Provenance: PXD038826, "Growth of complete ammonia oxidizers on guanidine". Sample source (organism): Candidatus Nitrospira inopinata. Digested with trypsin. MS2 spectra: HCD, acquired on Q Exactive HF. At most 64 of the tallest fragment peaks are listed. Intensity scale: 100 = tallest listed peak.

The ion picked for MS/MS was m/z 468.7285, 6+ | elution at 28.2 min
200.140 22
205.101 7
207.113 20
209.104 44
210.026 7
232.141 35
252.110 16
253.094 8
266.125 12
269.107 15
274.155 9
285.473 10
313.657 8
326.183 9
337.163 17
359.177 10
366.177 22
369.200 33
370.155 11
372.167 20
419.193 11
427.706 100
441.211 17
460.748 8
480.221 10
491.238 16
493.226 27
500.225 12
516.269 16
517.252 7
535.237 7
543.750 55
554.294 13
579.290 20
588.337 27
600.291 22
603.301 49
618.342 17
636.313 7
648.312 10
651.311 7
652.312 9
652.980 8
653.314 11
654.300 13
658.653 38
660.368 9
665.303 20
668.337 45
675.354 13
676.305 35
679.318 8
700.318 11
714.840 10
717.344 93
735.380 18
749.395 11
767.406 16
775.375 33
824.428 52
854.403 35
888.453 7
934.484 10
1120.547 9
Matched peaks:
427.706,y7(2+)
717.344,y6
543.750,y9(2+)
603.301,y5
209.104,internal-AH
658.653,y17(3+)
232.141,y2
854.403,y7
369.200,y3
493.226,y8(2+)
600.291,y10(2+)
207.113,a2
372.167,b3
337.163,internal-AHQ
252.110,internal-HN
516.269,y4
269.107,internal-MH
654.300,b5-NH3
500.225,b4
266.125,internal-HQ
419.193,y7-NH3(2+)
700.318,y6-NH3
653.314,b5-H2O
370.155,internal-TMH
285.473,y7(3+)
359.177,y6(2+)
535.237,y9-NH3(2+)
Leading candidate: YAHQK(+43.01)YGADRFEVITMHNSFHGR
Confidence: medium, 80%
Other possibilities: other, very low, 20%